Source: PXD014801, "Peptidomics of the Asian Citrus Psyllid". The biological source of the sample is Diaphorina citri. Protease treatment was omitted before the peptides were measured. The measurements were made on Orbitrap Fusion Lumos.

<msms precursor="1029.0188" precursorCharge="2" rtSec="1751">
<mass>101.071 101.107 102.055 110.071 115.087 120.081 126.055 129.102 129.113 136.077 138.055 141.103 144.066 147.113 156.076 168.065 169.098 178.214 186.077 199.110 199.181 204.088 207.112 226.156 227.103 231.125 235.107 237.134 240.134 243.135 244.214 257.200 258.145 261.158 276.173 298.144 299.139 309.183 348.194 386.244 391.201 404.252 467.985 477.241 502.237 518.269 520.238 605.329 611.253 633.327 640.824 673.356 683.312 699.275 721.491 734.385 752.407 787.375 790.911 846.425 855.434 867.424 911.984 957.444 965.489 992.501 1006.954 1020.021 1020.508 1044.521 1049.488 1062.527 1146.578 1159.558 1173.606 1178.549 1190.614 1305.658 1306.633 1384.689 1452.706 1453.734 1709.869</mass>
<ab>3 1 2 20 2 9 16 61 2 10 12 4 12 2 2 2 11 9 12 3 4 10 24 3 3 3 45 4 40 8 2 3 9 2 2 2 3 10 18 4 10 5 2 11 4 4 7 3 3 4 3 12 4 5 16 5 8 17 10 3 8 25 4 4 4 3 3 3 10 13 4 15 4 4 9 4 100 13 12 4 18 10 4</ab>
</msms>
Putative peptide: SFIEKFDPTYRPGDEKK 99%
Elemental formula: C94H141N23O29
Theoretical neutral mass: 2056.0266 Da
Precursor error: -1.7 ppm
Matched intensity: 63%
Bond coverage: 10 of 16
Protein match: Uncharacterized protein LOC103515486 (LOC103515486, A0A1S3DC36)
Residues: 71-87
Stretches of unproven order: S1-F2, P8-T9, Y10-R11, P12-D14, E15-K16
Matched peaks: 147.11 y1, 404.25 y3, 673.36 y6, 992.50 y8, 1190.61 y10, 1305.66 y11, 1452.71 y12, 790.91 y13²⁺, 1709.87 y14, 855.43 y14²⁺, 911.98 y15²⁺, 235.11 b2, 348.19 b3, 477.24 b4, 605.33 b5, 752.41 b6, 867.42 b7, 1384.69 b11, 129.10 y1-H2O, 257.20 y2-H2O, 386.24 y3-H2O, 1173.61 y10-NH3, 846.43 y14-H2O²⁺, 734.39 b6-H2O, 207.11 a2, 1020.02 precursor-H2O²⁺, 1020.51 precursor-NH3²⁺, 199.11 int PT, 240.13 int EK-H2O, 243.14 int IE, 258.15 int EK, 276.17 int KF, 391.20 int KFD, 101.11 imm K, 102.06 imm E, 120.08 imm F, 129.11 imm R, 136.08 imm Y